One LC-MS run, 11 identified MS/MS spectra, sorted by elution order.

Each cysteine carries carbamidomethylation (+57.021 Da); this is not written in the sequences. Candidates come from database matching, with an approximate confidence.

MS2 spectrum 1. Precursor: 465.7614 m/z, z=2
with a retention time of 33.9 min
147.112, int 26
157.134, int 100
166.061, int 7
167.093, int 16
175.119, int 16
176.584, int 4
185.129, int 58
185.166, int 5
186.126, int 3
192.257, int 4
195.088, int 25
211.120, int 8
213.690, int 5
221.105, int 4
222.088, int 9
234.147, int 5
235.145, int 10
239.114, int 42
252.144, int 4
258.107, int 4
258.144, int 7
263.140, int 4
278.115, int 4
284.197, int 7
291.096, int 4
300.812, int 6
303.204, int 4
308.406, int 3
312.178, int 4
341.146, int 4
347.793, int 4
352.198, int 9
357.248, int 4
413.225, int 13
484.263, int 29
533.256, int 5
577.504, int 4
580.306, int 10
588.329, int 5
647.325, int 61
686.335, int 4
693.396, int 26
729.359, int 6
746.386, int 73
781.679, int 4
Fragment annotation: 157.134 (a2) | 175.119 (y1) | 185.129 (b2) | 211.120 (int(TH-CO)) | 221.105 (int(TH-H2O)) | 235.145 (int(VY-CO)) | 239.114 (int(TH)) | 263.140 (int(VY)) | 284.197 (b3) | 312.178 (y2) | 413.225 (y3) | 484.263 (y4) | 647.325 (y5)
Best hit: AIVYATHR 0.99
Chemical formula: C42H67N13O11 | Error: -0.1 ppm | Backbone bonds with an ion: 6 of 7 | Protein's organism: Rattus norvegicus | Order taken from the database: A1-I2

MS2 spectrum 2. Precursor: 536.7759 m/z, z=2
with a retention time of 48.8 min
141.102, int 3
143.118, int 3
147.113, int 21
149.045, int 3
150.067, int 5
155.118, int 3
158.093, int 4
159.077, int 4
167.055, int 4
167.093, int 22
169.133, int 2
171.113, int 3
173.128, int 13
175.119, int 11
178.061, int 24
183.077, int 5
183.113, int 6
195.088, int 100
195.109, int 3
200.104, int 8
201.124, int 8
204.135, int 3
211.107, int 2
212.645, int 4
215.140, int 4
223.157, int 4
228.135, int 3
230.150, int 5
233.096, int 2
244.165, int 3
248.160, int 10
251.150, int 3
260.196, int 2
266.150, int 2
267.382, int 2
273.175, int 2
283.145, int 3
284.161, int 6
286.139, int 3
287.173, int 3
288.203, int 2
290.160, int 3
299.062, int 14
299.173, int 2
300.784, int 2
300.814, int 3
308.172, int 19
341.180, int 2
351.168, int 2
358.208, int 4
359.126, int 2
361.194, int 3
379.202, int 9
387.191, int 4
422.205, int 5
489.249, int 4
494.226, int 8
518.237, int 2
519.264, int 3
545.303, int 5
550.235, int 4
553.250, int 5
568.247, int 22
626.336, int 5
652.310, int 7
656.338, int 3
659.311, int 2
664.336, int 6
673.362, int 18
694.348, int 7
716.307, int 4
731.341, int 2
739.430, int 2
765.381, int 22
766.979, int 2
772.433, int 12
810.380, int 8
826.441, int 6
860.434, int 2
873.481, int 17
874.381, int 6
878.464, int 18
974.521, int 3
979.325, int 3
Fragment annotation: 143.118 (int(GI-CO)) | 147.113 (y1) | 167.093 (a2) | 171.113 (int(GI)) | 195.088 (b2) | 215.140 (int(IT)) | 223.157 (int(HI-CO)) | 230.150 (y2-H2O) | 233.096 (int(MT)) | 248.160 (y2) | 251.150 (int(HI)) | 286.139 (int(GID)) | 290.160 (b3-H2O) | 308.172 (b3) | 361.194 (y3-H2O) | 379.202 (y3) | 387.191 (int(TGID)) | 494.226 (y4) | 664.336 (y6) | 694.348 (b7) | 765.381 (y7) | 878.464 (y8)
Best hit: GHITGIDMTK 0.99
Chemical formula: C45H77N13O15S | Error: -1.0 ppm | Backbone bonds with an ion: 7 of 9 | Protein's organism: Rattus norvegicus | Order taken from the database: G1-H2, G5-I6
Likely co-fragmented peptide: SAHGTNPASAYMAGM(+15.99)K/3 at m/z 537.24, with 159.077 (b2) | 351.168 (y3) | 422.205 (y4) | 553.250 (y5) | 568.247 (b6) | 716.307 (y6) | 874.381 (y8)

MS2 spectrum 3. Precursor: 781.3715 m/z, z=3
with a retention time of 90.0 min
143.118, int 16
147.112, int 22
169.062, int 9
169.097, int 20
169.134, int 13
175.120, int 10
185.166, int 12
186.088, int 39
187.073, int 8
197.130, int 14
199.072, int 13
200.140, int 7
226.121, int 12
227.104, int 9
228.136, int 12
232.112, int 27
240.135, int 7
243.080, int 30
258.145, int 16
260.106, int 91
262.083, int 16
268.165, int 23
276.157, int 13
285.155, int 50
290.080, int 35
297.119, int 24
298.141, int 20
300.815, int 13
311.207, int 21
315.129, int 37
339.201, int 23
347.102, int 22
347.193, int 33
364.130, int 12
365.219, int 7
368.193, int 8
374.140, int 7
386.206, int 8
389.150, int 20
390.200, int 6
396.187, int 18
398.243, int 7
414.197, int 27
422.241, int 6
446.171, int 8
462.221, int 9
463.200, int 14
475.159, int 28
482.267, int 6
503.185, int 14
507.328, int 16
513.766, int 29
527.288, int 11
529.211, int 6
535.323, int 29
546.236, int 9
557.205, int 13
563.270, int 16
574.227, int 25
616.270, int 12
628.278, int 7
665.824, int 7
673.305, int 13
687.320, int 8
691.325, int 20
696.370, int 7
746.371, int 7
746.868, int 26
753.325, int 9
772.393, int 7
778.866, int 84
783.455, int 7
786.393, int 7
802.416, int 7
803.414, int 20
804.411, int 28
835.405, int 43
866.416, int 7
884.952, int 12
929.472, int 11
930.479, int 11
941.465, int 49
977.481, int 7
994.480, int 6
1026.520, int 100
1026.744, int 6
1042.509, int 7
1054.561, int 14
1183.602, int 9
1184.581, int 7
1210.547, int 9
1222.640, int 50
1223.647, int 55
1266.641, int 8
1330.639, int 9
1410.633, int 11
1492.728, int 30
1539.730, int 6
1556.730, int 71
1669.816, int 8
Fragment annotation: 147.112 (y1) | 232.112 (a2) | 258.145 (y2-H2O) | 260.106 (b2) | 276.157 (y2) | 285.155 (int(GQV)) | 297.119 (int(EGQ-H2O)) | 315.129 (int(EGQ)) | 347.102 (int(CEG)) | 347.193 (y3) | 374.140 (int(PEM(+15.99))) | 389.150 (b3) | 398.243 (int(GQVL)) | 414.197 (int(EGQV)) | 446.171 (b4) | 462.221 (y4) | 475.159 (int(CEGQ)) | 503.185 (int(PEM(+15.99)E)) | 546.236 (y5-NH3) | 557.205 (b5-NH3) | 563.270 (y5) | 574.227 (b5) | 616.270 (int(PEM(+15.99)EI)) | 665.824 (y11 2+) | 673.305 (b6) | 691.325 (y6) | 746.868 (y13-CH4SO 2+) | 753.325 (int(PEM(+15.99)EIH)) | 778.866 (y13 2+) | 786.393 (b7) | 803.414 (y14-CH4SO 2+) | 804.411 (y7) | 835.405 (y14 2+) | 866.416 (b8-NH3) | 884.952 (y15 2+) | 941.465 (y8) | 977.481 (y17 2+) | 994.480 (b9-H2O) | 1054.561 (y9) | 1183.602 (y10) | 1266.641 (y11-CH4SO) | 1330.639 (y11) | 1492.728 (y13-CH4SO) | 1539.730 (y13-NH3) | 1556.730 (y13) | 1669.816 (y14)
Best hit: VCEGQVLPEM(+15.99)EIHLQTDAEK 0.99
Chemical formula: C98H160N26O36S2 | Error: -0.1 ppm | Backbone bonds with an ion: 17 of 19 | Protein's organism: Rattus norvegicus | Order taken from the database: V1-C2, P8-E9

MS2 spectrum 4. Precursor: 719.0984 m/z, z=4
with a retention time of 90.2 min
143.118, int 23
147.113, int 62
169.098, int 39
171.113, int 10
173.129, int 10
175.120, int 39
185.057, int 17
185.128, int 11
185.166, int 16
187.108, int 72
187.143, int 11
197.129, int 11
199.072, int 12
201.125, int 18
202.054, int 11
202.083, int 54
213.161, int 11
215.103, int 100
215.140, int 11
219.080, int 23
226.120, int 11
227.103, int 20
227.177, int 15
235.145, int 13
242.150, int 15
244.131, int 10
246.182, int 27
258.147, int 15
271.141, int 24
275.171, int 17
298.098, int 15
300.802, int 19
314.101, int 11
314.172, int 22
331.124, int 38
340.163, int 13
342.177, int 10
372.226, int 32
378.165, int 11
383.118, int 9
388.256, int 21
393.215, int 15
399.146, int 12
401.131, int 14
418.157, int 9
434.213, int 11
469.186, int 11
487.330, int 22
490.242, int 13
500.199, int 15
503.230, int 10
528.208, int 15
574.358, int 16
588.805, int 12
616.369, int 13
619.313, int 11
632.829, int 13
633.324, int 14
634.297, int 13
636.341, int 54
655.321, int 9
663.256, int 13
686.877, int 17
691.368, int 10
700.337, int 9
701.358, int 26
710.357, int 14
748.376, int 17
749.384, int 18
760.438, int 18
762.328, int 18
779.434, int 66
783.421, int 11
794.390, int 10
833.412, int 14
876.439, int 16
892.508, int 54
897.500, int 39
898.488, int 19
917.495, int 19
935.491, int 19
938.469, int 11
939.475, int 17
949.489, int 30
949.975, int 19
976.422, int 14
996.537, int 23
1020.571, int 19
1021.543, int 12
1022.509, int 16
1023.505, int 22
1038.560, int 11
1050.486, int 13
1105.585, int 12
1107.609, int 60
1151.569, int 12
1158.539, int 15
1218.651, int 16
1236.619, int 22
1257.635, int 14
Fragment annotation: 147.113 (y1) | 173.129 (y3 2+) | 187.108 (a2) | 215.103 (b2) | 226.120 (int(PAG)) | 246.182 (y2) | 314.172 (b3) | 340.163 (int(TTH)) | 342.177 (int(VQN)) | 378.165 (int(DVY)) | 399.146 (int(THC)) | 503.230 (int(YTTH)) | 574.358 (y5) | 633.324 (y17 3+) | 760.438 (y6) | 897.500 (y7) | 949.489 (y17 2+) | 976.422 (b8) | 1257.635 (y10)
Best hit: VDVYTTHCPAGTSVQNM(+15.99)VHWTQVVK 0.90
Chemical formula: C125H193N35O39S2 | Error: +0.3 ppm | Backbone bonds with an ion: 10 of 24 | Protein's organism: Rattus norvegicus | Order taken from the database: V1-D2, Y4-C8, P9-Q15, N16-V18, T21-Q22
Likely co-fragmented peptide: SNESQLYEVLQK/2 at m/z 719.36, with 202.083 (b2) | 275.171 (y2) | 331.124 (b3) | 388.256 (y3) | 418.157 (b4) | 616.369 (y5) | 779.434 (y6) | 1020.571 (y8) | 1107.609 (y9)

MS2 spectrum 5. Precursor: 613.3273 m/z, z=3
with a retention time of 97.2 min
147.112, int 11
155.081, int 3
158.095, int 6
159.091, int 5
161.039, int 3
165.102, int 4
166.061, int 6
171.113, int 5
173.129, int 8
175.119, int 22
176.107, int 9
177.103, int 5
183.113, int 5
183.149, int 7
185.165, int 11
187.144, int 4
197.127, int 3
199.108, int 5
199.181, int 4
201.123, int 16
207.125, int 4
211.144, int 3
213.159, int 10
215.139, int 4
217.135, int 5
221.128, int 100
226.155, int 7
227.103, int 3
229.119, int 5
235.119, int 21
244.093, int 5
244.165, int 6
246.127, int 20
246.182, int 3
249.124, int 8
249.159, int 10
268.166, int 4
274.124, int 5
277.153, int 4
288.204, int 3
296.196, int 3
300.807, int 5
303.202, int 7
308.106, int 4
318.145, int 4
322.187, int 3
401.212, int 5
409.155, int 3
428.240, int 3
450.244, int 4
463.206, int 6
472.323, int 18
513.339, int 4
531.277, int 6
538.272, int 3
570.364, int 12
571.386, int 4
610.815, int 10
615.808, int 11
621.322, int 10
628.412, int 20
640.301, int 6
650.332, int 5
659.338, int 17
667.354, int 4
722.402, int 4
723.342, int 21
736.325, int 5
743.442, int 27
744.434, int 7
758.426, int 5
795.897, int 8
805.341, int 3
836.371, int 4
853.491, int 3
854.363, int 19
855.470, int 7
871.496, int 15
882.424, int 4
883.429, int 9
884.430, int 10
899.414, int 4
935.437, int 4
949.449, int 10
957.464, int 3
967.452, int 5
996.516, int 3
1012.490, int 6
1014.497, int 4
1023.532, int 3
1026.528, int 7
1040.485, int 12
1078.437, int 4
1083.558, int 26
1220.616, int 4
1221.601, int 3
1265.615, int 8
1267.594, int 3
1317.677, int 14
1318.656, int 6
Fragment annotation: 158.095 (y1-NH3) | 175.119 (y1) | 288.204 (y2) | 322.187 (b3) | 450.244 (b4) | 472.323 (y4) | 571.386 (y5) | 628.412 (y6) | 723.342 (b7) | 743.442 (y7) | 836.371 (b8-H2O) | 853.491 (y8-H2O) | 871.496 (y8) | 949.449 (b9-H2O) | 967.452 (b9)
Best hit: LAHQSGEMLQDGVALIR 0.99
Chemical formula: C78H132N24O25S | Error: +4.6 ppm | Backbone bonds with an ion: 10 of 16 | Protein's organism: Rattus norvegicus | Order taken from the database: L1-H3, S5-E7, M8-L9, A14-L15
Likely co-fragmented peptide: TFCIPHGGGGPGMGPIGVK/3 at m/z 613.64, with 147.112 (y1) | 246.182 (y2) | 249.124 (b2) | 303.202 (y3) | 409.155 (b3) | 513.339 (y5) | 758.426 (y8) | 855.470 (y9) | 1083.558 (y13) | 1220.616 (y14) | 1317.677 (y15)

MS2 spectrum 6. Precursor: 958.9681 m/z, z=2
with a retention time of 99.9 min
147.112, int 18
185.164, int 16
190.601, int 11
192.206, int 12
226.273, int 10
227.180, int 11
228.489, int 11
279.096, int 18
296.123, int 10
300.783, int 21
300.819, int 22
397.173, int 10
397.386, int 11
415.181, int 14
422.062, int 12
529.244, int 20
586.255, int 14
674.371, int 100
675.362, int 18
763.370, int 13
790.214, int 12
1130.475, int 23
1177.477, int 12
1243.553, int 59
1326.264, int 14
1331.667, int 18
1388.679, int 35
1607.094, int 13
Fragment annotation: 147.112 (y1) | 279.096 (b2) | 415.181 (int(PTDT)) | 529.244 (b4) | 586.255 (b5) | 674.371 (y6) | 763.370 (y14 2+) | 1130.475 (b10) | 1243.553 (b11) | 1331.667 (y12) | 1388.679 (y13)
Best hit: DYLHGDNSDIIPTDTIK 0.90
Chemical formula: C83H129N21O31 | Error: +2.8 ppm | Backbone bonds with an ion: 7 of 16 | Protein's organism: Rattus norvegicus | Order taken from the database: D1-Y2, D6-I10, P12-I16

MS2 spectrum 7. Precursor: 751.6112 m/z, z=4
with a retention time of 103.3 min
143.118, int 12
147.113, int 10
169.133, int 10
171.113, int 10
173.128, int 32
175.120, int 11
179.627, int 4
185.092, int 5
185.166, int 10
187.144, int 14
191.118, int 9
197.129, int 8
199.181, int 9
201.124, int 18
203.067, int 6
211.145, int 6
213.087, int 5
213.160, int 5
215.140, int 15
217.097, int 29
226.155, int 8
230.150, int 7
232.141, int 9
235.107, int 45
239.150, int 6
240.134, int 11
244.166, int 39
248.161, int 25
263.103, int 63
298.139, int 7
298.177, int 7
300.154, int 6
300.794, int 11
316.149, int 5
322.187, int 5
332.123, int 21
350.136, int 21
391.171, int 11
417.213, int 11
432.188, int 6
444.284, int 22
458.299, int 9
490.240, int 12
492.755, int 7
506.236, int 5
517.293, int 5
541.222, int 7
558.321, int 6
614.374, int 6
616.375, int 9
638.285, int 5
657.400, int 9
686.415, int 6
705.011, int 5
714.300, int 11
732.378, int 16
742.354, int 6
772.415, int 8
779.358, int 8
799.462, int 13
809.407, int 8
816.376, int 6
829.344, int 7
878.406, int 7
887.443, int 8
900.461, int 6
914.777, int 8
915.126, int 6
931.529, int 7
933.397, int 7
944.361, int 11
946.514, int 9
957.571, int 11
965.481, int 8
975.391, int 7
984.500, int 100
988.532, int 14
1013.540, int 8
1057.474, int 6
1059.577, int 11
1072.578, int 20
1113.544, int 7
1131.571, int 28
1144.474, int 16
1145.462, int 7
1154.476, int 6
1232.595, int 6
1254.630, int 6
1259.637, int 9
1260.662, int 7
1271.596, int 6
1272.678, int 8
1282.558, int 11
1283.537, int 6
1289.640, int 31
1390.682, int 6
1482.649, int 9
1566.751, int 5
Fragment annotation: 147.113 (y1) | 230.150 (y2-H2O) | 235.107 (a2) | 248.161 (y2) | 263.103 (b2) | 298.139 (int(DSL-H2O)) | 298.177 (int(PVT)) | 316.149 (int(DSL)) | 332.123 (b3-H2O) | 350.136 (b3) | 444.284 (y4) | 492.755 (y9 2+) | 558.321 (y5) | 657.400 (y6) | 772.415 (y7) | 809.407 (y21 3+) | 887.443 (y8) | 984.500 (y9) | 1113.544 (y10-H2O) | 1131.571 (y10) | 1271.596 (b22-H2O 2+)
Best hit: FDSLDDSPEERDPLQKFPDDVNPVTK 0.90
Chemical formula: C131H199N33O48 | Error: +0.4 ppm | Backbone bonds with an ion: 12 of 25 | Protein's organism: Rattus norvegicus | Order taken from the database: F1-D2, L4-D5, D6-K16, P23-V24

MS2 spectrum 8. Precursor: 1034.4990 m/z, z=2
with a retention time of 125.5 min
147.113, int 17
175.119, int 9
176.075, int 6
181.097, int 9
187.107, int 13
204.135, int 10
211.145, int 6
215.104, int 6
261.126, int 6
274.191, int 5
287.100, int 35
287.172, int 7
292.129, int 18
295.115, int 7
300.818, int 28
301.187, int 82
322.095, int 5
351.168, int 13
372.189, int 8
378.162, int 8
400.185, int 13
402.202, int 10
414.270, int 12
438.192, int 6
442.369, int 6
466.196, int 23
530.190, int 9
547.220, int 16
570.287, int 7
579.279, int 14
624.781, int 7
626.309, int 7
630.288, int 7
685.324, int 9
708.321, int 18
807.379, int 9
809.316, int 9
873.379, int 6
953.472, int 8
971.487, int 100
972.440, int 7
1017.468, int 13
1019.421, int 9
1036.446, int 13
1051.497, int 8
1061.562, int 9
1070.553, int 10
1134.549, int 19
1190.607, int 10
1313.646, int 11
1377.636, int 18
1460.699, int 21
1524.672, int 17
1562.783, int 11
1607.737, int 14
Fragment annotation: 147.113 (y1) | 187.107 (a2) | 204.135 (y2) | 215.104 (b2) | 301.187 (y3) | 378.162 (b3) | 414.270 (y4) | 1061.562 (y10) | 1190.607 (y11) | 1562.783 (y15)
Best hit: DVYQGSEVECTVSSLLPGK 0.99
Chemical formula: C88H142N22O33S | Error: +0.2 ppm | Backbone bonds with an ion: 9 of 18 | Protein's organism: Rattus norvegicus | Order taken from the database: D1-V2, G5-V8, C10-L15

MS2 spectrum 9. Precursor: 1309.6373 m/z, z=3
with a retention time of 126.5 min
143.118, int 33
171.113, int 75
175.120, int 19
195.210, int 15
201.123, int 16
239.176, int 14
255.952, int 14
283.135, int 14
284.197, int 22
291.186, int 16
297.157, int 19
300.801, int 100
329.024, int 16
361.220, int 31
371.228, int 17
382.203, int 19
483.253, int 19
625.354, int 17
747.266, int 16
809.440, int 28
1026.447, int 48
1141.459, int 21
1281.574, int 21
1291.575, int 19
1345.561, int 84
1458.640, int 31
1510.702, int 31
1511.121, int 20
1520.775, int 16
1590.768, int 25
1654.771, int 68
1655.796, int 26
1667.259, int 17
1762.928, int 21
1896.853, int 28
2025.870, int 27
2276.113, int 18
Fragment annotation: 143.118 (a2) | 171.113 (b2) | 175.120 (y1) | 201.123 (int(LS)) | 284.197 (b3) | 361.220 (y3) | 371.228 (b4) | 809.440 (b10) | 1026.447 (y10) | 1141.459 (y11) | 1281.574 (y13-CH4SO) | 1345.561 (y13) | 1458.640 (y14) | 1590.768 (y16-CH4SO) | 1654.771 (y16) | 1667.259 (b35-NH3 2+) | 1896.853 (y19)
Best hit: AVLSGPAGGVVGYSATTYHLEGGQPVIGFDM(+15.99)GGTSTDVSR 0.90
Chemical formula: C170H264N46O59S | Error: +2.8 ppm | Backbone bonds with an ion: 12 of 39 | Protein's organism: Rattus norvegicus | Order taken from the database: A1-V2, G5-V10, V11-E21, G22-Q24, P25-V26, G28-F29, M31-D37, V38-S39

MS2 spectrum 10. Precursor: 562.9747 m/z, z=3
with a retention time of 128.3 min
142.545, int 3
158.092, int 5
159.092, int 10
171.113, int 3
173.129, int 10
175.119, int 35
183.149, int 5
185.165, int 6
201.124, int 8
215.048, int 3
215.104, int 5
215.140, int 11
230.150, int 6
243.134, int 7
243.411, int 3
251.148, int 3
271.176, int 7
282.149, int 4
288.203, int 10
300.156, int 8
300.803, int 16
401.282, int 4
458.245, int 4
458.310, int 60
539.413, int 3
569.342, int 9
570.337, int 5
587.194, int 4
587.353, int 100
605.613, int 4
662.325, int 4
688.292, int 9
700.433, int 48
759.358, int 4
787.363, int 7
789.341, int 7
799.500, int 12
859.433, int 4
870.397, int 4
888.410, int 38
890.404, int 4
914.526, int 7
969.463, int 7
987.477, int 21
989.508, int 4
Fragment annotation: 158.092 (y1-NH3) | 159.092 (Imm-W) | 171.113 (int(GL)) | 173.129 (a2) | 175.119 (y1) | 201.124 (b2) | 215.104 (int(DV)) | 215.140 (int(IE-CO)) | 230.150 (int(TK)) | 243.134 (int(IE)) | 271.176 (y2-NH3) | 288.203 (y2) | 300.156 (int(IEG)) | 401.282 (y3) | 458.310 (y4) | 569.342 (y5-H2O) | 587.353 (y5) | 700.433 (y6) | 799.500 (y7) | 870.397 (b7-H2O) | 888.410 (b7) | 914.526 (y8) | 969.463 (b8-H2O) | 987.477 (b8)
Best hit: VTKEEWDVIEGLIR 0.99
Chemical formula: C76H123N19O24 | Error: +2.0 ppm | Backbone bonds with an ion: 9 of 13 | Protein's organism: Rattus norvegicus | Order taken from the database: V1-T2, K3-W6

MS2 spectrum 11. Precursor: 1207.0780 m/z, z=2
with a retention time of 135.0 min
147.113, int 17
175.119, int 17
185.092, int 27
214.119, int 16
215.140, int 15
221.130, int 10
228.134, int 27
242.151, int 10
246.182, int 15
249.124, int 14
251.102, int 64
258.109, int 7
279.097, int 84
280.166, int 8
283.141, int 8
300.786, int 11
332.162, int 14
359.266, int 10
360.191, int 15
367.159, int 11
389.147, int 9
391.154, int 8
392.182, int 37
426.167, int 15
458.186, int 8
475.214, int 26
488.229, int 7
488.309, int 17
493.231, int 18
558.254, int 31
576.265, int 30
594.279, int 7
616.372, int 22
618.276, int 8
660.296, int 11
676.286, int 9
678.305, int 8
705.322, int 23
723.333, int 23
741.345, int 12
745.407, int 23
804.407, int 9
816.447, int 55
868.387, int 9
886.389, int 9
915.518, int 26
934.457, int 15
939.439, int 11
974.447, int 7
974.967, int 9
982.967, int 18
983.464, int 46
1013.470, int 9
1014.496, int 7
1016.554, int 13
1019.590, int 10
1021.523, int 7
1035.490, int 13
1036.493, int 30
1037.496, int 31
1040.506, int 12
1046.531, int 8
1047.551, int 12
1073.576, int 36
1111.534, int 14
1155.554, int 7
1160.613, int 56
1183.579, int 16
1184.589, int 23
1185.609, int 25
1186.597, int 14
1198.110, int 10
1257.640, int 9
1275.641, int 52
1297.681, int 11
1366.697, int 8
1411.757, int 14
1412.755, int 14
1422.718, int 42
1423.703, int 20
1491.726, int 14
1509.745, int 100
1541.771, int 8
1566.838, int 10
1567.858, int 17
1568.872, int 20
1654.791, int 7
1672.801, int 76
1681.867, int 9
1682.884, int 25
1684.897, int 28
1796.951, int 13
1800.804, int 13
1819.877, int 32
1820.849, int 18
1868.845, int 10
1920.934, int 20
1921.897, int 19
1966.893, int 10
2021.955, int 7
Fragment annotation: 147.113 (y1) | 215.140 (int(LT)) | 221.130 (int(TF-CO)) | 246.182 (y2) | 249.124 (int(TF)) | 251.102 (a2) | 258.109 (int(EQ)) | 279.097 (b2) | 359.266 (y3) | 392.182 (b3) | 458.186 (int(AEQE)) | 475.214 (b4-H2O) | 488.309 (y4) | 493.231 (b4) | 576.265 (b5-H2O) | 594.279 (b5) | 616.372 (y5) | 723.333 (b6-H2O) | 741.345 (b6) | 745.407 (y6) | 816.447 (y7) | 886.389 (b7-H2O) | 915.518 (y8) | 1016.554 (y9) | 1073.576 (y10) | 1160.613 (y11) | 1257.640 (y12-H2O) | 1275.641 (y12) | 1422.718 (y13) | 1491.726 (y14-H2O) | 1509.745 (y14) | 1654.791 (y15-H2O) | 1672.801 (y15) | 1819.877 (y16) | 1920.934 (y17) | 2021.955 (y18)
Best hit: DYLTTFYSFDSGTVAEQEIVK 0.99
Chemical formula: C110H161N23O38 | Error: +1.7 ppm | Backbone bonds with an ion: 19 of 20 | Order taken from the database: D1-Y2

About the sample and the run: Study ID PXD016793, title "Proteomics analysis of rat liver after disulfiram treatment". The sample derives from Rattus norvegicus. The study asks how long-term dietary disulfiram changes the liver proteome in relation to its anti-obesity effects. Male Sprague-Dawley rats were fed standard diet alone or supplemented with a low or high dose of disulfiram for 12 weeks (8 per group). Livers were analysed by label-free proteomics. Sample details: strain: Sprague-Dawley; material: liver; treatment: none (standard diet alone); dose: 0 mg/kg body weight; medium: standard diet; time: 12 weeks. The enzyme used for digestion was trypsin. Instrument: Q Exactive (fragmentation by HCD).